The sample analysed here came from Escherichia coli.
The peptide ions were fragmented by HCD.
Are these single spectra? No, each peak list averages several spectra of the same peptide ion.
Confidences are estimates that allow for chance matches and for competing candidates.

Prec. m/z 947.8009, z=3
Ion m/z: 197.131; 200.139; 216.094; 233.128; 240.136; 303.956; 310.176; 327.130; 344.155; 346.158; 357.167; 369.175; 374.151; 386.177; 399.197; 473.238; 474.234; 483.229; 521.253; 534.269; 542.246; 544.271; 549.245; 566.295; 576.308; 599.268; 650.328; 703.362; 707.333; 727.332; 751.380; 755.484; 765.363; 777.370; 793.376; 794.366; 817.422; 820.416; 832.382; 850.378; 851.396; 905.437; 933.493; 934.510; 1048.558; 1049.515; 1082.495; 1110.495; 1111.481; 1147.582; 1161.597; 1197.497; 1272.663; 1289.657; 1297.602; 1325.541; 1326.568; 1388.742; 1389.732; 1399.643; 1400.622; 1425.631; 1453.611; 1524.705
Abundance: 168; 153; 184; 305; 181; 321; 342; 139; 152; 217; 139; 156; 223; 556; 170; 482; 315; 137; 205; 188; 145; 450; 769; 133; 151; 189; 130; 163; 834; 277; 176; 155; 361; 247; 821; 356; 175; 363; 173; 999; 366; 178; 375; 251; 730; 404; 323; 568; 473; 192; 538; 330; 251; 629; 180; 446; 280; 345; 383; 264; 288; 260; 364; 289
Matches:
  DNRYPFGPYSQQVQLDLIYAYYK: 0.99
Molecular formula: C134H189N31O38; Theoretical neutral mass: 2840.3810 Da; Share of listed intensity explained: 70%; Backbone bonds with an ion: 18 of 22; Protein: Outer membrane protein assembly factor BamD (bamD, P0AC02); Protein positions: 59-81; Species: Escherichia coli; Order taken from the database: D1-R3, P5-F6, Y22-K23
Ion assignments: [(850.378, "b7"), (707.333, "y5"), (793.376, "b6"), (549.245, "b4"), (1048.558, "y8"), (1289.657, "y10"), (1110.495, "b9"), (386.177, "b3"), (1161.597, "y9"), (473.238, "y3"), (1111.481, "b9+i"), (544.271, "y4"), (1325.541, "b11"), (1389.732, "y11+i"), (933.493, "y7"), (1453.611, "b12"), (820.416, "y6"), (765.363, "a6"), (794.366, "b6+i"), (1388.742, "y11"), (310.176, "y2"), (1197.497, "b10"), (1082.495, "a9"), (474.234, "b8^2"), (727.332, "b12^2"), (1425.631, "a12"), (1272.663, "y10-NH3"), (934.510, "y7+i"), (599.268, "b10^2"), (216.094, "int(SQ)"), (1297.602, "a11"), (832.382, "b7-H2O"), (399.197, "int(PFGP)"), (344.155, "int(SQQ)"), (327.130, "int(YY)")]